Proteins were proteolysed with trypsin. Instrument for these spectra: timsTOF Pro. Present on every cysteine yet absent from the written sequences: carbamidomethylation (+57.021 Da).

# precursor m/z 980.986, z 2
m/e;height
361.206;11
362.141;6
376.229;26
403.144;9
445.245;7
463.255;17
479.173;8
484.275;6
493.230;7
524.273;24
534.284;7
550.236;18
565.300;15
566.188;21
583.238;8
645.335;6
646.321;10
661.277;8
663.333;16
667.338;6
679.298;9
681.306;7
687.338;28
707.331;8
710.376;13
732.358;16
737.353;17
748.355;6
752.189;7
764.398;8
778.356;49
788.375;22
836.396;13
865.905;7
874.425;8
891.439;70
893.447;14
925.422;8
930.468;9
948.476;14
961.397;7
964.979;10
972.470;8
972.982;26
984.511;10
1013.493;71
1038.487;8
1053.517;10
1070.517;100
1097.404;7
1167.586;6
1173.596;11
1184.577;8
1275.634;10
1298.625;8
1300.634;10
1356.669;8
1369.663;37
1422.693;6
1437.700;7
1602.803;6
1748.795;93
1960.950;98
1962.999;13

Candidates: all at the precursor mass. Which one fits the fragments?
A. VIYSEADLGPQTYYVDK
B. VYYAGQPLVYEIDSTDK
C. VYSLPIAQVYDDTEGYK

A. Ion matches (b and y): 17 for A, 0 for B and 1 for C.

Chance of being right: 99%
Fragment assignments: y3 (361.21) | b3 (376.23) | int. SEAD (403.14) | b4-H2O (445.25) | b4 (463.26) | int. IYSE (493.23) | y4 (524.27) | b6-H2O (645.34) | b6 (663.33) | y5 (687.34) | b7 (778.36) | y6 (788.38) | y15-H2O++ (865.91) | b8 (891.44) | b9-H2O (930.47) | b9 (948.48) | p-NH3++ (972.47) | y8 (1013.49) | y9 (1070.52) | b11 (1173.60) | y11 (1298.63) | y12 (1369.66) | b13 (1437.70) | y15 (1748.80) | p (1960.95)